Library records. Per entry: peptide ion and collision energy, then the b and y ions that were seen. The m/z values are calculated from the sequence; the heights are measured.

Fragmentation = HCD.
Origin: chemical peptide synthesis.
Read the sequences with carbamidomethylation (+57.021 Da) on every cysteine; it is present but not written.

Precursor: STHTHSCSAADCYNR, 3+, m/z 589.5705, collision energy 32
[
(175.119,15) "y1"
(189.087,12) "b2"
(282.630,7) "b5^2"
(289.162,11) "y2"
(306.632,10) "y4^2"
(326.146,19) "b3"
(364.145,3) "y5^2"
(399.664,5) "y6^2"
(406.161,23) "b7^2"
(449.677,39) "b8^2"
(452.225,33) "y3"
(485.196,26) "b9^2"
(520.714,8) "b10^2"
(558.714,4) "y9^2"
(564.253,9) "b5"
(578.228,8) "b11^2"
(612.256,69) "y4"
(651.284,7) "b6"
(670.759,8) "y11^2"
(721.283,11) "y12^2"
(727.283,92) "y5"
(789.812,14) "y13^2"
(798.320,100) "y6"
(811.315,5) "b7"
(869.357,31) "y7"
(898.347,3) "b8"
(956.389,32) "y8"
(969.384,7) "b9"
(1116.420,7) "y9"
(1155.448,3) "b11"
(1203.452,8) "y10"
(1340.511,3) "y11"
]

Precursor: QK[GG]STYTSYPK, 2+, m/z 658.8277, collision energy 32
[
(147.113,12) "y1"
(244.166,100) "y2"
(298.158,1) "y5^2"
(371.204,4) "b2"
(407.229,15) "y3"
(458.236,2) "b3"
(494.261,11) "y4"
(594.798,2) "y9^2"
(595.309,21) "y5"
(758.372,16) "y6"
(859.420,17) "y7"
(910.427,3) "b7"
(946.452,59) "y8"
(1073.490,2) "b8"
(1188.589,3) "y9"
]

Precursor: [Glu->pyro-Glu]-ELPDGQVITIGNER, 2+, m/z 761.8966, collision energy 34
[
(175.119,21) "y1"
(225.123,3) "b2"
(304.162,4) "y2"
(418.204,6) "y3"
(437.203,6) "b4"
(475.226,64) "y4"
(494.225,8) "b5"
(588.310,20) "y5"
(622.283,27) "b6"
(649.839,10) "y12^2"
(689.358,100) "y6"
(721.352,23) "b7"
(802.442,99) "y7"
(901.510,66) "y8"
(1029.569,7) "y9"
(1086.590,19) "y10"
(1201.617,11) "y11"
]

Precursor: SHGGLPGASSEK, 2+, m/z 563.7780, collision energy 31
[
(147.113,19) "y1"
(225.098,95) "b2"
(276.155,6) "y2"
(282.120,15) "b3"
(339.141,9) "b4"
(450.219,4) "y4"
(452.225,29) "b5"
(520.262,36) "y11^2"
(675.331,60) "y7"
(764.369,4) "b9"
(788.415,6) "y8"
(845.436,15) "y9"
(902.458,100) "y10"
(980.443,6) "b11"
]

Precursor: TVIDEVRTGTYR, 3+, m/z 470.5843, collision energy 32
[
(175.119,11) "y1"
(201.123,9) "b2"
(426.738,12) "y7^2"
(491.259,18) "y8^2"
(548.773,21) "y9^2"
(597.299,4) "y5"
(605.315,100) "y10^2"
(654.849,8) "y11^2"
]

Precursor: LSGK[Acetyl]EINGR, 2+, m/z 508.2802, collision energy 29
[
(175.119,6) "y1"
(201.123,31) "b2"
(232.140,14) "y2"
(258.145,3) "b3"
(346.183,31) "y3"
(379.711,19) "y6^2"
(408.222,18) "y7^2"
(428.250,9) "b4"
(451.738,35) "y8^2"
(459.267,47) "y4"
(557.293,8) "b5"
(588.310,100) "y5"
(670.377,3) "b6"
(758.416,18) "y6"
(815.437,92) "y7"
(902.469,70) "y8"
]

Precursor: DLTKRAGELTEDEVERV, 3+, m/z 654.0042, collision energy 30
[
(118.086,20) "y1"
(229.118,31) "b2"
(274.187,15) "y2"
(330.166,8) "b3"
(403.230,20) "y3"
(436.235,19) "b8^2"
(492.777,19) "b9^2"
(502.298,26) "y4"
(543.301,10) "b10^2"
(607.822,15) "b11^2"
(631.341,64) "y5"
(665.336,28) "b12^2"
(746.368,83) "y6"
(751.876,22) "y13^2"
(866.447,100) "y15^2"
(871.463,16) "b8"
(875.411,61) "y7"
(976.458,47) "y8"
(984.547,13) "b9"
(1089.542,10) "y9"
]

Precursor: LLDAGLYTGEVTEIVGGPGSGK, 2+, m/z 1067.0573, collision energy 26
[
(147.113,1) "y1"
(204.134,6) "y2"
(227.175,8) "b2"
(291.166,4) "y3"
(342.202,25) "b3"
(348.188,2) "y4"
(413.239,7) "b4"
(445.241,28) "y5"
(470.261,45) "b5"
(502.262,28) "y6"
(559.283,100) "y7"
(583.345,34) "b6"
(615.322,3) "y13^2"
(658.352,54) "y8"
(746.408,19) "b7"
(771.436,22) "y9"
(775.888,2) "y16^2"
(832.430,1) "y17^2"
(847.456,13) "b8"
(860.941,1) "y18^2"
(896.460,5) "y19^2"
(900.479,17) "y10"
(904.477,4) "b9"
(953.973,3) "y20^2"
(1001.526,52) "y11"
(1033.520,9) "b10"
(1100.595,30) "y12"
(1132.589,9) "b11"
(1229.637,15) "y13"
(1233.636,4) "b12"
(1286.659,65) "y14"
(1362.679,6) "b13"
(1387.706,74) "y15"
(1475.763,6) "b14"
(1550.770,64) "y16"
(1574.831,4) "b15"
(1631.853,2) "b16"
(1663.854,8) "y17"
(1688.874,2) "b17"
(1720.875,12) "y18"
(1791.912,2) "y19"
(1906.939,2) "y20"
]